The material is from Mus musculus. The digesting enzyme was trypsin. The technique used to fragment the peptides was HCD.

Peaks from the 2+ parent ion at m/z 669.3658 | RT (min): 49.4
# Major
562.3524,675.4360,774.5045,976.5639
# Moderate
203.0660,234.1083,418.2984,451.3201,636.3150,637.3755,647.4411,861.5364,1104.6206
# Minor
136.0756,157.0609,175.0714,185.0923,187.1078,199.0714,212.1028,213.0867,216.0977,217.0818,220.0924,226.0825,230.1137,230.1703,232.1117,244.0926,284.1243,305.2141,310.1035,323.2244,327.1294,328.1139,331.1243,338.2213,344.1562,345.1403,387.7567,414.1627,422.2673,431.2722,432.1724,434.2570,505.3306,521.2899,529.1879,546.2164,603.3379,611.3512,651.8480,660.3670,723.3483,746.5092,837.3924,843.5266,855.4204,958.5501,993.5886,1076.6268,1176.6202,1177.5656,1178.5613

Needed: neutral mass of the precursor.
The m/z less the proton mass (1.00728), all multiplied by 2, is 1336.717 Da.

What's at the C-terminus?
Residue: asparagine (N).

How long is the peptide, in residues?
A total of 10 residues.

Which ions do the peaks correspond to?
y2: 234.11
b1: 418.30
b2: 505.33
b3: 562.35
b4: 675.44
b5: 774.50
b6: 861.54
b7: 976.56
b8: 1104.62
y2-18: 216.10
y2-17: 217.08
y3-18: 344.16
y3-17: 345.14
y5-18: 546.22
b6-18: 843.53
b7-18: 958.55
a4: 647.44
a5: 746.51
a8: 1076.63
int(SD-28): 175.07
int(VS): 187.11
int(SD): 203.07
int(QT-18): 212.10
int(QT): 230.11
int(DQ): 244.09
int(SDQ): 331.12
int(SDQT): 432.17
whole tag: 305.21

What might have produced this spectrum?
[+304.2071]-LSGIVSDQTN
Certainty: high, 99%
Alternatives: none

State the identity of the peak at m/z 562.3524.
That peak, m/z 562.3524, is b3: the first 3 residues (LSG), charge 1+.

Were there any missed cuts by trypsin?
Missed cleavages: none.

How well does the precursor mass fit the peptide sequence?
m/z calculated: 669.3652. Resulting error: +0.9 ppm.